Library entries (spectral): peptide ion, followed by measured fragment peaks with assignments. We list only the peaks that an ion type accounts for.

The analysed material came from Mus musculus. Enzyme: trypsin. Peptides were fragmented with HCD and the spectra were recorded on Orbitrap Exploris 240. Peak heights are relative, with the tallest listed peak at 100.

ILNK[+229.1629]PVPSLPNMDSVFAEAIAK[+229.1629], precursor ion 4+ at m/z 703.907
120.081	67	immonium F
169.133	7	int PV-CO
191.118	7	int FA-CO
197.128	5	int PV
199.180	9	a2
201.087	11	int AE
212.103	13	int PN
219.113	9	int FA
227.175	6	b2
230.170	22	intact tag
343.143	6	int PNM
348.155	5	int FAE
349.741	8	b4²⁺
376.275	45	y1
447.312	100	y2
447.802	9	b6²⁺
458.170	21	int PNMD
472.308	13	int NK[+229.1629]
545.202	8	int PNMDS
560.396	49	y3
585.392	9	int LNK[+229.1629]
596.387	8	b9²⁺
631.433	26	y4
668.429	7	int NK[+229.1629]PV
698.475	22	b4
701.934	7	b11²⁺
760.476	15	y5
831.513	10	y6
859.478	9	b14-H2O²⁺
859.979	10	b14-H2O²⁺ isotope
866.603	6	a6
868.483	7	b14²⁺
894.597	33	b6
978.581	6	y7
1078.680	8	b8
1191.766	34	b9
Confidence: firm

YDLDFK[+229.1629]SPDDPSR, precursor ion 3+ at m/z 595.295
120.081	9	immonium F
136.076	87	immonium Y
175.119	22	y1
201.123	8	int DL-CO
229.118	6	int DL
230.170	39	intact tag
251.103	19	a2
279.097	24	b2
341.194	6	y3-H2O
342.177	8	y3-NH3
343.659	5	y6²⁺
359.204	100	y3
474.231	14	y4
505.336	6	int FK[+229.1629]
565.804	8	y8²⁺
589.259	5	y5
592.365	5	int FK[+229.1629]S
620.361	10	int DFK[+229.1629]
639.338	15	y9²⁺
686.310	18	y6
696.852	10	y10²⁺
707.391	5	int DFK[+229.1629]S
733.444	6	int LDFK[+229.1629]
753.394	8	y11²⁺
773.343	13	y7
810.907	5	y12²⁺
Confidence: firm

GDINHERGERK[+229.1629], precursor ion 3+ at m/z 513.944
110.071	21	immonium H
230.170	61	intact tag
266.692	9	y2²⁺
359.724	8	y4²⁺
376.276	18	y1
418.901	12	y8³⁺
429.261	14	y5-NH3²⁺
437.775	20	y5²⁺
456.595	100	y9³⁺
493.782	25	y6-NH3²⁺
507.940	8	parent-H2O³⁺
508.269	43	parent-NH3³⁺
562.312	48	y7-NH3²⁺
570.825	12	y7²⁺
582.779	10	b10²⁺
619.334	65	y8-NH3²⁺
666.284	8	b6
Confidence: firm